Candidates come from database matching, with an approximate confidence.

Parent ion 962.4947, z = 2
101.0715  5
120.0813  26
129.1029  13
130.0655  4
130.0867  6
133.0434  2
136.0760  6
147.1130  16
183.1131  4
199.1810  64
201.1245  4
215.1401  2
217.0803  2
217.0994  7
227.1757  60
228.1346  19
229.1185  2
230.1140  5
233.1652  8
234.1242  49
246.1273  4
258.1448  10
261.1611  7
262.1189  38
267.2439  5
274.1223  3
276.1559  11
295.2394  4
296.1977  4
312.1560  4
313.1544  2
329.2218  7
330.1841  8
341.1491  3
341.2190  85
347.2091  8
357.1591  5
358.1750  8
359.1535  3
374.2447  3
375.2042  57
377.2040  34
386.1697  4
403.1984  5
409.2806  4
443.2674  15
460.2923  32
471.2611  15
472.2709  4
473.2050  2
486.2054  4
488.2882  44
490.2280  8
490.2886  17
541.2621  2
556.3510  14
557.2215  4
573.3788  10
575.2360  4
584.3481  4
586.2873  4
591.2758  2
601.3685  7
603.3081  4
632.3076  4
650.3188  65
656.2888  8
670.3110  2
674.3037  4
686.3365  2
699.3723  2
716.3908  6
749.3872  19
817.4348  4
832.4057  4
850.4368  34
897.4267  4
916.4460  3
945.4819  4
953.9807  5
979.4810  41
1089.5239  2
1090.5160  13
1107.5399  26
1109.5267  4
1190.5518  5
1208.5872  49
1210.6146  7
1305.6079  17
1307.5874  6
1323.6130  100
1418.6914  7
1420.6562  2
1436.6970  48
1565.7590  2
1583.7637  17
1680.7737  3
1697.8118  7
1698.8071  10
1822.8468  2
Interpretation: LLNFLDTQETVC[+57.0215]LTEK
Estimated confidence: 99%
Mass error: +4.6 ppm
Explained intensity: 84%
Bond coverage: 14 of 15
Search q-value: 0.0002
Protein's organism: Plasmodium falciparum
Order not shown by the fragments: none
What each peak is:
147.1130 → y1
276.1559 → y2
377.2040 → y3
490.2886 → y4
650.3188 → y5
749.3872 → y6
850.4368 → y7
979.4810 → y8
1107.5399 → y9
1208.5872 → y10
1323.6130 → y11
1436.6970 → y12
1583.7637 → y13
1697.8118 → y14
227.1757 → b2
341.2190 → b3
488.2882 → b4
601.3685 → b5
129.1029 → y1-H2O
130.0867 → y1-NH3
258.1448 → y2-H2O
632.3076 → y5-H2O
1089.5239 → y9-H2O
1090.5160 → y9-NH3
1305.6079 → y11-H2O
1418.6914 → y12-H2O
1565.7590 → y13-H2O
1680.7737 → y14-NH3
471.2611 → b4-NH3
584.3481 → b5-NH3
699.3723 → b6-NH3
199.1810 → a2
460.2923 → a4
573.3788 → a5
953.9807 → precursor-NH3^2
183.1131 → internal TV-H2O
201.1245 → internal TV
215.1401 → internal LT
217.0803 → internal DT
228.1346 → internal LN
229.1185 → internal LD
230.1140 → internal TQ
233.1652 → internal FL-CO
234.1242 → internal NF-CO
246.1273 → internal C[+57.0215]L-CO
261.1611 → internal FL
262.1189 → internal NF
274.1223 → internal C[+57.0215]L
375.2042 → internal LNF
490.2280 → internal NFLD
101.0715 → imm(Q)
120.0813 → imm(F)
133.0434 → imm(C(cam))
1698.8071 → y14+i

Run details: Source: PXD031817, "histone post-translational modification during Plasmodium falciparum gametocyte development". Organism of origin: Plasmodium falciparum 3D7. Proteolysis was carried out with trypsin. Instrument = Q Exactive Plus.